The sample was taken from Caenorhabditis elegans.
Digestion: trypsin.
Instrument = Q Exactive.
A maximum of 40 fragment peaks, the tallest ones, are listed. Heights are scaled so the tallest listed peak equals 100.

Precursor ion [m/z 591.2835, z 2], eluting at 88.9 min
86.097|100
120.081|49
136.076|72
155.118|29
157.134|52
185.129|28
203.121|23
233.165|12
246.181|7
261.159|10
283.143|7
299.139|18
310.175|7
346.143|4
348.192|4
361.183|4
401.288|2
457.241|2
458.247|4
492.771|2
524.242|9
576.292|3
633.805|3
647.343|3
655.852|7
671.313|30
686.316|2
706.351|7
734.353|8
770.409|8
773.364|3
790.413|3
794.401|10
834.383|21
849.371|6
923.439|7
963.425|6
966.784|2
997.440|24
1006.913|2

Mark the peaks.
86.097: immonium L/I, 120.081: immonium F, 136.076: immonium Y, 157.134: a(2), 185.129: b(2), 348.192: b(3), 361.183: y(3), 524.242: y(4), 671.313: y(5), 834.383: y(6), 997.440: y(7)

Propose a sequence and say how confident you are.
{"AIYYFYGER": 0.99}

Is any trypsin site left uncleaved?
Zero missed sites.

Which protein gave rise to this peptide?
Thioredoxin domain-containing protein (CELE_W01B11.6, O45017), residues 24 to 32.